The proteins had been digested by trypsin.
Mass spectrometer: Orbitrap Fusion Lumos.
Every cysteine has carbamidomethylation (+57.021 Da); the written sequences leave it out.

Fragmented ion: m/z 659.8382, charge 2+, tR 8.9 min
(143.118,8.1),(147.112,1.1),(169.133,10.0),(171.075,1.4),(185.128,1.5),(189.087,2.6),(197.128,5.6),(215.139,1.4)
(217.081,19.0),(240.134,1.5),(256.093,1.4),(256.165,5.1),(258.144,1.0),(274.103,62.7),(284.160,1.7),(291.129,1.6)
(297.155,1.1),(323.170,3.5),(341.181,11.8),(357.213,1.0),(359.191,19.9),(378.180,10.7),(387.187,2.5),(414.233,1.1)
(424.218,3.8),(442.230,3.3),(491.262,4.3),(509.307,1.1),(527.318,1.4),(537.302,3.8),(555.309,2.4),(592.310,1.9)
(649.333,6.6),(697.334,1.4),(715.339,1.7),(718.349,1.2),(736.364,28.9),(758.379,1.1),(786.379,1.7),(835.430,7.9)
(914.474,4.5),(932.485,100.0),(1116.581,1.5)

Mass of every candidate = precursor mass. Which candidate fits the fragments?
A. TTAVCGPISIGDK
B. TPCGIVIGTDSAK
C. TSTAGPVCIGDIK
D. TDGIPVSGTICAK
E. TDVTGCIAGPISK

Result: D, TDGIPVSGTICAK. Matched b and y ions stand at 2 for A, 1 for B, 2 for C, 11 for D and 2 for E.

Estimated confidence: 0.99
Fragment assignments:
m/z 147.11: y1+
m/z 169.13: internal-PV-CO
m/z 189.09: a2+
m/z 197.13: internal-PV
m/z 215.14: internal-TI
m/z 217.08: b2+
m/z 256.09: b3-H2O+
m/z 274.10: b3+
m/z 284.16: internal-PVS
m/z 341.18: internal-PVSG
m/z 359.19: a4+
m/z 378.18: y3+
m/z 387.19: b4+
m/z 442.23: internal-PVSGT
m/z 491.26: y4+
m/z 555.31: internal-PVSGTI
m/z 592.31: y5+
m/z 649.33: y6+
m/z 718.35: y7-H2O+
m/z 736.36: y7+
m/z 835.43: y8+
m/z 914.47: y9-H2O+
m/z 932.49: y9+